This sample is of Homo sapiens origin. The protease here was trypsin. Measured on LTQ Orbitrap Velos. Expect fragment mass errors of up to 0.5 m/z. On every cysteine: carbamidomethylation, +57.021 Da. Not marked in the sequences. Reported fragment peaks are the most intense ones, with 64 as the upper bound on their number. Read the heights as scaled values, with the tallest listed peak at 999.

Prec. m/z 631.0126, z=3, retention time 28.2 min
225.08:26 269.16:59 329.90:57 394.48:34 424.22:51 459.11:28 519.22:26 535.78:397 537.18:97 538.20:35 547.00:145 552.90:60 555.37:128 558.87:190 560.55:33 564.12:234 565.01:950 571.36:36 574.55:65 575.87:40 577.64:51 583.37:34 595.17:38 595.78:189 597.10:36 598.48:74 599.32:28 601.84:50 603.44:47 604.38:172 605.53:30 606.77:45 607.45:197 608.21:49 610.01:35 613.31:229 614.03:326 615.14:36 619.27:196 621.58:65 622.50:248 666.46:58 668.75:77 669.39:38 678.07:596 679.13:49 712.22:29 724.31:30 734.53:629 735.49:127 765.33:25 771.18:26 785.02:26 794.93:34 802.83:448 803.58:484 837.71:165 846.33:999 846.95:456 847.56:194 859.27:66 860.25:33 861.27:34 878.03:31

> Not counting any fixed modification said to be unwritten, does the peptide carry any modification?
No.

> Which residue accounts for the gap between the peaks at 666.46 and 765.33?
Observed difference: 98.87. Matching residue: valine (V). Residue mass: 99.07.

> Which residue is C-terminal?
It is arginine (R).

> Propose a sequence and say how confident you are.
AKSHLEVPLEENVNRR
Est. probability: 0.99

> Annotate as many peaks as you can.
mz,ion
564.12,y9++
613.31,y10++
678.07,y11++
734.53,y12++
802.83,y13++
535.78,y13+++
846.33,y14++
565.01,y14+++
607.45,y15+++
424.22,b4
537.18,b5
666.46,b6
765.33,b7
552.90,b10++
604.38,y10-H2O++
837.71,y14-H2O++
538.20,b5 isotope